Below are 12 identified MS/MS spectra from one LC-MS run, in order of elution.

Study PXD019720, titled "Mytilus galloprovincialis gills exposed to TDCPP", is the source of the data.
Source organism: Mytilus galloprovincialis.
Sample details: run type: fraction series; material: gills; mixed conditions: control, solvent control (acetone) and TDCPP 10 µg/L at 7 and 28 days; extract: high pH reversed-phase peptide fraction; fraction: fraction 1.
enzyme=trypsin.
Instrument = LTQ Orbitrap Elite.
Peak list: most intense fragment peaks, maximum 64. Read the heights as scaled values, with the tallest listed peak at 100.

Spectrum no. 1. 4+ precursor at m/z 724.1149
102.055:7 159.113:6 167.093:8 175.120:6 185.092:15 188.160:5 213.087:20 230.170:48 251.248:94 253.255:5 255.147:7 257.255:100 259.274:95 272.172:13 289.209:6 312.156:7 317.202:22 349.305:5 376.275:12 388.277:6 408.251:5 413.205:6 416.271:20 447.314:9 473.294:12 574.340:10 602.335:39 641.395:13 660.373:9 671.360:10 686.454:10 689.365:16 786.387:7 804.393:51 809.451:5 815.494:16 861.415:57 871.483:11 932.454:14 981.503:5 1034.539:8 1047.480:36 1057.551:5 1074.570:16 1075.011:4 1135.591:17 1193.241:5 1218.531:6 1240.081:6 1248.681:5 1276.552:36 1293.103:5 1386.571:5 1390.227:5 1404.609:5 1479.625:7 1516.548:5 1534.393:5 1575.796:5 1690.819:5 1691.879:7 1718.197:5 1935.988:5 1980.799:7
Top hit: [TMT6plex]-SVGESDGADNDEGK[TMT6plex]SGDEGK[TMT6plex]PR
Est. probability: 99%
Molecular formula: C109[13C]12H196N31[15N]3O47; Explained intensity: 47%; Cleavages seen: 15 of 21; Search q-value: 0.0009; Taxon: Mytilus galloprovincialis
Labelled peaks:
861.415 b7
804.393 b6
230.170 cleaved tag
602.335 b4
1047.480 b9
1276.552 b11
317.202 b1
416.271 b2
689.365 b5
1074.570 y8
815.494 y5
932.454 b8
272.172 y2
473.294 b3
574.340 a4
686.454 y4
671.360 b5-H2O
255.147 y2-NH3
102.055 E immonium
786.387 b6-H2O
388.277 a2
175.120 y1
289.209 a1
981.503 y14 2+
809.451 y11 2+
408.251 y5 2+
1057.551 y8-NH3

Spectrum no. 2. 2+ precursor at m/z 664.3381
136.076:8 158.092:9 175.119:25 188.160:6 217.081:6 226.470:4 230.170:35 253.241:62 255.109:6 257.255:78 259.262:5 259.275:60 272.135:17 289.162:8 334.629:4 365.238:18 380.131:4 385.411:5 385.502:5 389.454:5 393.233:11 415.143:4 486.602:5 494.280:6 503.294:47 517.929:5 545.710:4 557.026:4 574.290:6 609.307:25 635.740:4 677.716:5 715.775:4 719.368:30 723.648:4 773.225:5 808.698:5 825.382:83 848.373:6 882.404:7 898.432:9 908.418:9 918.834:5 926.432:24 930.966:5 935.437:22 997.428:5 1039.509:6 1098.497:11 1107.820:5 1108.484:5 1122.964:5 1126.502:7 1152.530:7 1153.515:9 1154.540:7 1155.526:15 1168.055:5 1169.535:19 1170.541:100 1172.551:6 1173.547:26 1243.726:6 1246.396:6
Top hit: [TMT6plex]-YTDTDTINR
Est. probability: 99%
Molecular formula: C53[13C]4H91N14[15N]O21; Explained intensity: 40%; Cleavages seen: 7 of 8; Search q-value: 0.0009; Taxon: Mytilus galloprovincialis
Labelled peaks:
825.382 b5
503.294 y4
230.170 cleaved tag
719.368 y6
609.307 b3
175.119 y1
926.432 b6
935.437 y8
365.238 a1
272.135 y2-NH3
393.233 b1
898.432 a6
908.418 b6-H2O
158.092 y1-NH3
289.162 y2
136.076 Y immonium
494.280 b2
1039.509 b7

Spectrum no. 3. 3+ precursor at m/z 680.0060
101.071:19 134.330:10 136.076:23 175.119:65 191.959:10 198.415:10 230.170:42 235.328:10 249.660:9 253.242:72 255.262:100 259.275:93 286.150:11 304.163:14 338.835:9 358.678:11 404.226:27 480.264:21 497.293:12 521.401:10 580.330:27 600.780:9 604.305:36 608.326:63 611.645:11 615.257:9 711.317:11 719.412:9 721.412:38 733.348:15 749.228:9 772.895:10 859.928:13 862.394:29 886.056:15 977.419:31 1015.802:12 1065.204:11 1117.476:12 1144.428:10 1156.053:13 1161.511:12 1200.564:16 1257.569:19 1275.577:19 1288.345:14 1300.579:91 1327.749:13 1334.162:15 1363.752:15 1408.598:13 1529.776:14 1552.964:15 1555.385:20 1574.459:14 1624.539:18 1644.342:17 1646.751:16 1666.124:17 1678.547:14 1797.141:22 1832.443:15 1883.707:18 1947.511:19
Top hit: [TMT6plex]-SYQIPSRDEEAETQR
Est. probability: 99%
Molecular formula: C82[13C]4H137N24[15N]O32; Explained intensity: 38%; Cleavages seen: 9 of 14; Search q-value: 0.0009; Taxon: Mytilus galloprovincialis
Labelled peaks:
1300.579 y11-NH3
175.119 y1
608.326 b3
230.170 cleaved tag
721.412 b4
604.305 y5
977.419 y8
862.394 y7
580.330 a3
404.226 y3
136.076 Y immonium
480.264 b2
101.071 Q immonium
733.348 y6
286.150 y2-NH3

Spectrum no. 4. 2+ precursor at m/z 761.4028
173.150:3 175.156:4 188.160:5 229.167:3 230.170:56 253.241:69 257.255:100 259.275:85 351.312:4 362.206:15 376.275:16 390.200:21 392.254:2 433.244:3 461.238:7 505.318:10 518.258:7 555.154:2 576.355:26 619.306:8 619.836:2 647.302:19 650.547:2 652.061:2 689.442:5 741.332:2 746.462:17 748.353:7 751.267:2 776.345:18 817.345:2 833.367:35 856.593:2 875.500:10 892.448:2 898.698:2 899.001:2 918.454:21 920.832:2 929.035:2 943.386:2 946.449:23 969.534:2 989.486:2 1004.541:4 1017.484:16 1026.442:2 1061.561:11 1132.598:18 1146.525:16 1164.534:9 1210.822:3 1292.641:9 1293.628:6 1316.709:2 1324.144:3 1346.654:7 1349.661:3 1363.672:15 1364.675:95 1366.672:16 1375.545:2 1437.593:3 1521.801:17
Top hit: [TMT6plex]-C[Carbamidomethyl]AGEEGIAEK[TMT6plex]
Est. probability: 99%
Molecular formula: C58[13C]8H110N14[15N]2O22S; Explained intensity: 46%; Cleavages seen: 9 of 9; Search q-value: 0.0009; Taxon: Mytilus galloprovincialis
Labelled peaks:
230.170 cleaved tag
833.367 b6
576.355 y3
946.449 b7
390.200 b1
918.454 a7
647.302 b4
776.345 b5
1132.598 y9
1521.801 p
746.462 y5
1146.525 b9
1017.484 b8
376.275 y1
362.206 a1
1061.561 y8
875.500 y6
505.318 y2
619.306 a4
461.238 b2
748.353 a5
518.258 b3
689.442 y4
1004.541 y7
433.244 a2
989.486 a8

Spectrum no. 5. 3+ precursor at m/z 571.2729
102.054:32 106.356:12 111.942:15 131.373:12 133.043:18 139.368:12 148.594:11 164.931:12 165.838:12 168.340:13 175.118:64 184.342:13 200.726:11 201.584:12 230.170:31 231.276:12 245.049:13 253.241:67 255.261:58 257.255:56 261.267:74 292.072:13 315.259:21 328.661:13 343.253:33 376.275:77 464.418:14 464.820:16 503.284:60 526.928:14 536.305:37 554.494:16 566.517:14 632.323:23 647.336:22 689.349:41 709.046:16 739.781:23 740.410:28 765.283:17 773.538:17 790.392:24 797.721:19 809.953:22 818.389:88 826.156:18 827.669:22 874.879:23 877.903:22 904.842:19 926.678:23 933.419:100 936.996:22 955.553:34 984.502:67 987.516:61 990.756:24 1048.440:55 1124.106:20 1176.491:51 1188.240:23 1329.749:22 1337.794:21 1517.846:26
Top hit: [TMT6plex]-LC[Carbamidomethyl]EGEDDQC[Carbamidomethyl]K[TMT6plex]
Est. probability: 99%
Molecular formula: C63[13C]8H116N16[15N]2O26S2; Explained intensity: 38%; Cleavages seen: 9 of 9; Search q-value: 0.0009; Taxon: Mytilus galloprovincialis
Labelled peaks:
933.419 b6
818.389 b5
376.275 y1
503.284 b2
1048.440 b7
1176.491 b8
689.349 b4
536.305 y2
343.253 b1
102.054 E immonium
230.170 cleaved tag
790.392 a5
632.323 b3
647.336 y3-NH3
315.259 a1
133.043 C(cam) immonium

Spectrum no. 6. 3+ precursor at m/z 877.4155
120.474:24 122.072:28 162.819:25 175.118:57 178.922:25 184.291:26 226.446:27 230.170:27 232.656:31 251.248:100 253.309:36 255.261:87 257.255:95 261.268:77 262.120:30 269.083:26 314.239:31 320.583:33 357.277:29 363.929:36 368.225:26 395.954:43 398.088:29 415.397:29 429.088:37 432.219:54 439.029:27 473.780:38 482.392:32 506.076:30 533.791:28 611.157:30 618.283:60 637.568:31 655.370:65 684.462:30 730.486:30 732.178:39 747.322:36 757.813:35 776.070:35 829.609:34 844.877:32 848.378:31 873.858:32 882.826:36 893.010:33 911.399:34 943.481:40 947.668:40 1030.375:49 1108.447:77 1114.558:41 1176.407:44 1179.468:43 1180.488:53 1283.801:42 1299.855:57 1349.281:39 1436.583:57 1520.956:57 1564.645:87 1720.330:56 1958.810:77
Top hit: [TMT6plex]-TNARPPAEGAGEAAMETEGEGEAR
Est. probability: 90%
Molecular formula: C103[13C]4H173N32[15N]O42S; Explained intensity: 27%; Cleavages seen: 10 of 23; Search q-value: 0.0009
Labelled peaks:
1564.645 y16
1958.810 y20
1108.447 y10
655.370 b4-NH3
618.283 y6
175.118 y1
1436.583 y14
432.219 y4
1179.468 y11
747.322 y7
873.858 y18-H2O 2+
848.378 y8
533.791 b8 2+
230.170 cleaved tag

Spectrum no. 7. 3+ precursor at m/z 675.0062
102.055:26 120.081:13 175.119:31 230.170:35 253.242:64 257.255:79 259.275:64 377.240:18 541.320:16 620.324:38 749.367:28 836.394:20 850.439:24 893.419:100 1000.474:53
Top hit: [TMT6plex]-FENESGLSNEEINRR
Est. probability: 90%
Molecular formula: C81[13C]4H136N25[15N]O31; Explained intensity: 62%; Cleavages seen: 6 of 14; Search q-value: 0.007; Taxon: Mytilus galloprovincialis
Labelled peaks:
893.419 b6
1000.474 y8-NH3
620.324 b3
230.170 cleaved tag
175.119 y1
749.367 b4
102.055 E immonium
836.394 b5
377.240 b1
541.320 y4-NH3
120.081 F immonium

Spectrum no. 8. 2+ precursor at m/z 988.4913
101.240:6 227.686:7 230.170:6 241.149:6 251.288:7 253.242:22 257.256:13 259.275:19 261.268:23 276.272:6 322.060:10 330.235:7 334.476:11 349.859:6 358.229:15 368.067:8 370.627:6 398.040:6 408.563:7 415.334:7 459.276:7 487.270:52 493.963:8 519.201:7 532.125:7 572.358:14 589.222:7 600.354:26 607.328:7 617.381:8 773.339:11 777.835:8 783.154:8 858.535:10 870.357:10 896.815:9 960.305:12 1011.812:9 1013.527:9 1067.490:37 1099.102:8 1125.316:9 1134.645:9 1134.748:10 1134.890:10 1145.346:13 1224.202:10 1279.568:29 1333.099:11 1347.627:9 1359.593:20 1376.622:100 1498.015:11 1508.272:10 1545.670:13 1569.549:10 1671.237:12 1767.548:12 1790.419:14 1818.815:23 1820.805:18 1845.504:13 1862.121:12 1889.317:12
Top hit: [TMT6plex]-QELPPDQAEYC[Carbamidomethyl]IQR
Est. probability: 90%
Molecular formula: C82[13C]4H135N22[15N]O28S; Explained intensity: 36%; Cleavages seen: 5 of 13; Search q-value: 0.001; Taxon: Mytilus galloprovincialis
Labelled peaks:
1376.622 y11
487.270 b2
1067.490 y8
1279.568 y10
600.354 b3
1359.593 y11-NH3
358.229 b1
572.358 a3
330.235 a1
459.276 a2
230.170 cleaved tag

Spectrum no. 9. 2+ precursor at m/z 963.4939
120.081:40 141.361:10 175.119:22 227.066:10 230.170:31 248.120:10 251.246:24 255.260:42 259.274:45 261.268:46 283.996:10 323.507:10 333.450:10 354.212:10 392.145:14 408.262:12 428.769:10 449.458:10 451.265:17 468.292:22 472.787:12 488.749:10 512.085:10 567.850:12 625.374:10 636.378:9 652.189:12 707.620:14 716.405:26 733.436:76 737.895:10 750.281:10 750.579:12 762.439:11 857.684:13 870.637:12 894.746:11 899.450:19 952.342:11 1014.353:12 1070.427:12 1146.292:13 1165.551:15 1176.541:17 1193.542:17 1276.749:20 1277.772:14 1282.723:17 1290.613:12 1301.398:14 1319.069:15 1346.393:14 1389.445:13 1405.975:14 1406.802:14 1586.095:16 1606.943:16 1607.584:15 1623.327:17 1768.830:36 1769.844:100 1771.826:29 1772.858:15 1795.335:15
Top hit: [Acetyl]-SDFEEGEK[TMT6plex]PPAPPVR
Est. probability: 90%
Molecular formula: C83[13C]4H133N20[15N]O28; Explained intensity: 30%; Cleavages seen: 6 of 14; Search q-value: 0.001; Taxon: Mytilus galloprovincialis
Labelled peaks:
733.436 y7
120.081 F immonium
230.170 cleaved tag
716.405 y7-NH3
175.119 y1
468.292 y4
1276.749 y10
1176.541 b8-NH3
1193.542 b8
451.265 y4-NH3
1165.551 a8
392.145 b3
1290.613 b9
227.066 b2-H2O
354.212 y3-NH3
636.378 y6

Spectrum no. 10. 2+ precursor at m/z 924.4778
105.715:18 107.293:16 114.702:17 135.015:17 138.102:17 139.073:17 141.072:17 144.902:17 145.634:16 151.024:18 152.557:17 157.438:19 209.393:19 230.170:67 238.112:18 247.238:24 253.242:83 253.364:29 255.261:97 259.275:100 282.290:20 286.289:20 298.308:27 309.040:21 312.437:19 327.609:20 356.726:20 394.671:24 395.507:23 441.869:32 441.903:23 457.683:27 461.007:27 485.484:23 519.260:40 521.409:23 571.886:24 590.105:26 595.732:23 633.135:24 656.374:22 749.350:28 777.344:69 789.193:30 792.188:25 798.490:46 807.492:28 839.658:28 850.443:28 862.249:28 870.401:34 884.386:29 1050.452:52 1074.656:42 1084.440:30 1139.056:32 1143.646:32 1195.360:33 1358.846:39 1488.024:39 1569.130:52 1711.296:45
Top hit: [TMT6plex]-SSDEELC[Carbamidomethyl]PPLDK[TMT6plex]
Est. probability: 90%
Molecular formula: C73[13C]8H132N16[15N]2O28S; Explained intensity: 16%; Cleavages seen: 3 of 11; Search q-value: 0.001; Taxon: Mytilus galloprovincialis
Labelled peaks:
777.344 b5
230.170 cleaved tag
1050.452 b7
798.490 y5
519.260 b3
749.350 a5

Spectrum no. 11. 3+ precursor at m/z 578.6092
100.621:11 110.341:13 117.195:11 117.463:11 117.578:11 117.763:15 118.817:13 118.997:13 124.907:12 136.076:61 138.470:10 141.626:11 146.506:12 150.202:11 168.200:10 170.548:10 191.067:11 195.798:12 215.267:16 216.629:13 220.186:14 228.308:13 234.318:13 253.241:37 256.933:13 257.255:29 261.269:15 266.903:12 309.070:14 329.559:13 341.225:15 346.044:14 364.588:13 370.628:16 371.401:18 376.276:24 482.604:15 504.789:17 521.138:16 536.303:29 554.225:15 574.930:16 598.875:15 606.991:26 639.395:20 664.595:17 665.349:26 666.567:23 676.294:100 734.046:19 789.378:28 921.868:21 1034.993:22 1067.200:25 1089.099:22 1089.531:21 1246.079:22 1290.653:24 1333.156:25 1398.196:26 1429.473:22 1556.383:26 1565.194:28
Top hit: [TMT6plex]-ESDDIYDMC[Carbamidomethyl]K[TMT6plex]
Est. probability: 90%
Molecular formula: C67[13C]8H118N14[15N]2O26S2; Explained intensity: 20%; Cleavages seen: 4 of 9; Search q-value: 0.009; Taxon: Mytilus galloprovincialis
Labelled peaks:
676.294 b4
136.076 Y immonium
536.303 y2
789.378 b5
376.276 y1

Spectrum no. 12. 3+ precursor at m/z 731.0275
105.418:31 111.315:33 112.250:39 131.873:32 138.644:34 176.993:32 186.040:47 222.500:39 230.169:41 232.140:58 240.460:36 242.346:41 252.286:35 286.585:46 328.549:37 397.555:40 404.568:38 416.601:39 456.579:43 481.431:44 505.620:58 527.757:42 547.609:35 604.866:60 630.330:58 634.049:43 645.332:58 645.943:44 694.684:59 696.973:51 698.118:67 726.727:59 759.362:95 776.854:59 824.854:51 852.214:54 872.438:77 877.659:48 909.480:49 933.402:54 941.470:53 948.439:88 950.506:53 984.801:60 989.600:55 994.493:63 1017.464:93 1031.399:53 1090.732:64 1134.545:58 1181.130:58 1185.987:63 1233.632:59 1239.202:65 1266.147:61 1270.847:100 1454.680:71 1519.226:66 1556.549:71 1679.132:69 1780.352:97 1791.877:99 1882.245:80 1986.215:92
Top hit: [TMT6plex]-DLDGSSSGSVNAIDLSPDGR
Est. probability: 90%
Molecular formula: C86[13C]4H148N25[15N]O37; Explained intensity: 16%; Cleavages seen: 6 of 19; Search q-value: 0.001
Labelled peaks:
759.362 y7
1017.464 b9-H2O
948.439 b8
872.438 y8
630.330 b4
1134.545 b10
232.140 y2
230.169 cleaved tag